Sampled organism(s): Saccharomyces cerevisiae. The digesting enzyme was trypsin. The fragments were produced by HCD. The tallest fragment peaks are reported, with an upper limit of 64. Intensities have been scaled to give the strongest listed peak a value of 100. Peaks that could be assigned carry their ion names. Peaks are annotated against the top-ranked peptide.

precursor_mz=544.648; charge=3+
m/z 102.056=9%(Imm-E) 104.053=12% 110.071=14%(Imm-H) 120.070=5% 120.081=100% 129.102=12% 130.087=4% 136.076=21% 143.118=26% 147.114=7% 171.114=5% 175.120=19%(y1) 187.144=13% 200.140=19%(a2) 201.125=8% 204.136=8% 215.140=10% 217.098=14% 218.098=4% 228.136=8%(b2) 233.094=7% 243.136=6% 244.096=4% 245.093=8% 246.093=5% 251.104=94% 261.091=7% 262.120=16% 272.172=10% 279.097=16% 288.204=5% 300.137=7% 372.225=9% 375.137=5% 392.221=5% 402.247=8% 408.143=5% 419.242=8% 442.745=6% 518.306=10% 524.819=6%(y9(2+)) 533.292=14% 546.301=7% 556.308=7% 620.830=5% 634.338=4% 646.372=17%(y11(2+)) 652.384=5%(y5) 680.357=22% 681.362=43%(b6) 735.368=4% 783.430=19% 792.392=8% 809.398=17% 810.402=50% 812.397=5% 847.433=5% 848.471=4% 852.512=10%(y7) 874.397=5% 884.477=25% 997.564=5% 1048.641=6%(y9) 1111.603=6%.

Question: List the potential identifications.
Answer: NLLENPVTVQLVHR, probability 99%
Likely interfering peptide: FNMENITHQVFPR/3 at m/z 544.94, with b2 (262.12) | y2 (272.17) | y3 (419.24) | y6 (783.43) | y7 (884.48) | y8 (997.56) | y9 (1111.60)